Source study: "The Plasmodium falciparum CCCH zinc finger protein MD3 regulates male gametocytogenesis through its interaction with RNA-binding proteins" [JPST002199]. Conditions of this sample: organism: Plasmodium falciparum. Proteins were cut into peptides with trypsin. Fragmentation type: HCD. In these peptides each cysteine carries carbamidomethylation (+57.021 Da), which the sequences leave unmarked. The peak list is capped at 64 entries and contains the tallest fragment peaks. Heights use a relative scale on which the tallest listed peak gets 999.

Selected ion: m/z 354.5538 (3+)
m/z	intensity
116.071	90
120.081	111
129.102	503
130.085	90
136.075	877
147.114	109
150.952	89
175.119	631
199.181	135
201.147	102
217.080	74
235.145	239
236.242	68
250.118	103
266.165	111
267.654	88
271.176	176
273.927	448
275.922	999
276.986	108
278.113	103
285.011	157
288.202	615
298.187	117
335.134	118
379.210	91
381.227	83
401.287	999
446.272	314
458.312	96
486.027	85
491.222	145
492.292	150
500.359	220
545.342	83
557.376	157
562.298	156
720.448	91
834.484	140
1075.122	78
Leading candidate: VKNYGVLLR
Confidence: almost certain, 99%
Formula: C49H84N14O12
Theoretical neutral mass: 1060.6393 Da
Mass error: +0.2 ppm
Matched intensity: 48%
Bond coverage: 6 of 8
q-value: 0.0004
Precursor neutral mass: 1060.640 Da
Residues the ladder does not order: V1-K2, N3-Y4
Annotation:
116.071	90	?
120.081	111	?
129.102	503	?
130.085	90	?
136.075	877	Imm-Y
147.114	109	?
150.952	89	?
175.119	631	y1
199.181	135	?
201.147	102	y3 2+
217.080	74	?
235.145	239	?
236.242	68	?
250.118	103	int(NY-CO)
266.165	111	?
267.654	88	?
271.176	176	y2-NH3
273.927	448	?
275.922	999	?
276.986	108	?
278.113	103	int(NY)
285.011	157	?
288.202	615	y2
298.187	117	?
335.134	118	int(NYG)
379.210	91	?
381.227	83	?
401.287	999	y3
446.272	314	?
458.312	96	?
486.027	85	?
491.222	145	?
492.292	150	?
500.359	220	y4
545.342	83	?
557.376	157	y5
562.298	156	b5
720.448	91	?
834.484	140	y7
1075.122	78	?